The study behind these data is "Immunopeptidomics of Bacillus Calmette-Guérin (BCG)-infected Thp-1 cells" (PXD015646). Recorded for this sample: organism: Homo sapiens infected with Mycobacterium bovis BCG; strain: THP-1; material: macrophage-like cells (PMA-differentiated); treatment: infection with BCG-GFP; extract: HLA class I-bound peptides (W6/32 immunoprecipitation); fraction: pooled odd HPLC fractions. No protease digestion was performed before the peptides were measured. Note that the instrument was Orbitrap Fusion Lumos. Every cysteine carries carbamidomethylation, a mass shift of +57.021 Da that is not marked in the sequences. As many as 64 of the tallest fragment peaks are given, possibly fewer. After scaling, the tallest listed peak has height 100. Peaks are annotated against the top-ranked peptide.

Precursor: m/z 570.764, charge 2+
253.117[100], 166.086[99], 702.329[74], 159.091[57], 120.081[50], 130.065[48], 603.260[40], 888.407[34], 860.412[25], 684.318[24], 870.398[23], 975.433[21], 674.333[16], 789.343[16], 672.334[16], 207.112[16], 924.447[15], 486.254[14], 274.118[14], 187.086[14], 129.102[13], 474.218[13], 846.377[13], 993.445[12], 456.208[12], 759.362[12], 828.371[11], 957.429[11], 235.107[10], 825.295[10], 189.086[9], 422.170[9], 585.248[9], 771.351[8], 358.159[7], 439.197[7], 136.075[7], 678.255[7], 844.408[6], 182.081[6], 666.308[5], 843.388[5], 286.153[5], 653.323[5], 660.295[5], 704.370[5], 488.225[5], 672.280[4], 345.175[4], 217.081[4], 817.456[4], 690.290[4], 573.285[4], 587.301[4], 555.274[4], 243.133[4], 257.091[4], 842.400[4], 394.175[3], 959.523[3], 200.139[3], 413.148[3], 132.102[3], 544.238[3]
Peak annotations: y2+ at 253.117, y1+ at 166.086, b6+ at 702.329, imm W at 159.091, imm F at 120.081, b5+ at 603.260, b7+ at 888.407, a7+ at 860.412, b6-H2O+ at 684.318, b7-H2O+ at 870.398, b8+ at 975.433, a6+ at 674.333, y7+ at 924.447, internal KEEV at 486.254, internal WS at 274.118, b4+ at 474.218, b4-H2O+ at 456.208, b8-H2O+ at 957.429, y2-H2O+ at 235.107, a2+ at 189.086, b5-H2O+ at 585.248, internal EEV at 358.159, y3+ at 439.197, internal VW at 286.153, b8++ at 488.225, b3+ at 345.175, b2+ at 217.081, internal EEVW at 544.238
Likeliest peptide: DTKEEVWSF (confidence 99%)
Calculated mass: 1139.5135 Da | Explained intensity: 70% | Backbone bonds with an ion: 7 of 8 | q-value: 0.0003 | Protein: Angio-associated migratory cell protein (AAMP, Q13685) | Measured neutral mass: 1139.513 Da